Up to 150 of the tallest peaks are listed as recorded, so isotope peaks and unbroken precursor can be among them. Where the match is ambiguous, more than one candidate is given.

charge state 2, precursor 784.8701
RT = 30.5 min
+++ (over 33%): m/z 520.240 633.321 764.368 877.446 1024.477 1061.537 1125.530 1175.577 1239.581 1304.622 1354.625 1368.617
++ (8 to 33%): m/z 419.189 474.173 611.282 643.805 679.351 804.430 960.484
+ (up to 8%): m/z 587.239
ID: TVENTM(ox)LMLTEDR
Confidence in the match: confident, 99%
Formula: C63H109N17O25S2
Explained intensity: 89%
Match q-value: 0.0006
From protein: Magnesium protoporphyrin IX methyltransferase, chloroplastic (CHLM, Q9SW18)
Peak annotations: 419.189 is y3, 520.240 is y4, 633.321 is y5, 764.368 is y6, 877.446 is y7, 1024.477 is y8, 1125.530 is y9, 1239.581 is y10, 1368.617 is y11, 960.484 is y8-CH4SO, 1061.537 is y9-CH4SO, 1175.577 is y10-CH4SO, 611.282 is y10-H2O++, 1304.622 is y11-CH4SO

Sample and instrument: The origin of the sample is Arabidopsis thaliana. Sample conditions: strain: Col-0; time: 2.5 weeks growth; medium: soil, 16 hour photoperiod. Digestion: trypsin. What were the spectra measured on? Q Exactive.